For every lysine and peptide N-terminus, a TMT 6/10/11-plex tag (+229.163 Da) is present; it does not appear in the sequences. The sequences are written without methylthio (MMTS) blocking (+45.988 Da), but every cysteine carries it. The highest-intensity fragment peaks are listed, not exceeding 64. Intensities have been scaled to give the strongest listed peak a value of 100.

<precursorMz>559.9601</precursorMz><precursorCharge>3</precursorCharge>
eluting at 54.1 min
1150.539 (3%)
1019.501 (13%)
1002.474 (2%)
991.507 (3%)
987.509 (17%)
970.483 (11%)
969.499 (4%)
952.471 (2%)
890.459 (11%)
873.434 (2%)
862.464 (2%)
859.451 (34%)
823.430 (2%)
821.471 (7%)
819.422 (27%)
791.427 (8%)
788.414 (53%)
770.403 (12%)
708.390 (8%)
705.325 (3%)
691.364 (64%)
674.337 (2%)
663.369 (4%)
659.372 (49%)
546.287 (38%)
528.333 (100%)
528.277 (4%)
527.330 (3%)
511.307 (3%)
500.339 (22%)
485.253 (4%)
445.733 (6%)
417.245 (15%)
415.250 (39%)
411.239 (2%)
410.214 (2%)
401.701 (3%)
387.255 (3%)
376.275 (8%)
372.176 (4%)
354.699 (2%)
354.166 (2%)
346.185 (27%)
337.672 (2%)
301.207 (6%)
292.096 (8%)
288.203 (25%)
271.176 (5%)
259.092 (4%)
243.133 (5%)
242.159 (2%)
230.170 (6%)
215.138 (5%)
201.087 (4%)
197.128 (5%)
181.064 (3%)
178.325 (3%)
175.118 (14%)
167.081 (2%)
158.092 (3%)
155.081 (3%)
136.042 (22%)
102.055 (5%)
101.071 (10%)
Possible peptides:
  ANLM[Dioxidation]QAEIEELR, probable, 90%
Formula: C67[13C]4H121N18[15N]O25S; Monoisotopic mass: 1676.8606 Da; Share of listed intensity explained: 85%; Bond coverage: 11 of 11; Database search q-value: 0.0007; Stretches of unproven order: none
Peaks accounted for:
101.071 immonium Q
102.055 immonium E
158.092 y1-NH3
175.118 y1
201.087 internal AE
215.138 internal EI-CO
230.170 intact tag
243.133 internal EI
259.092 internal EE
271.176 y2-NH3
288.203 y2
292.096 internal M[Dioxidation]Q
301.207 b1
354.166 internal EIE-H2O
372.176 internal EIE
387.255 a2
415.250 b2
417.245 y3
485.253 y8-H2O^2
500.339 a3
511.307 b3-NH3
528.277 y4-H2O
528.333 b3
546.287 y4
659.372 y5
663.369 a4
674.337 b4-NH3
691.364 b4
770.403 y6-H2O
788.414 y6
791.427 a5
819.422 b5
859.451 y7
862.464 a6
873.434 b6-NH3
890.459 b6
969.499 y8-H2O
970.483 y8-NH3
987.509 y8
991.507 a7
1002.474 b7-NH3
1019.501 b7
1150.539 y9

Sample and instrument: Sample species: Mus musculus. Recorded for this sample: strain: C57BL/6J; material: quadriceps muscle; extract: TiO2 phosphopeptide enrichment (acetyl-lysine flow-through); sex: female; mixed groups: young, aged, aged + Corylin, pooled reference. Protein cleavage by trypsin. The measurements were made on Orbitrap Fusion Lumos.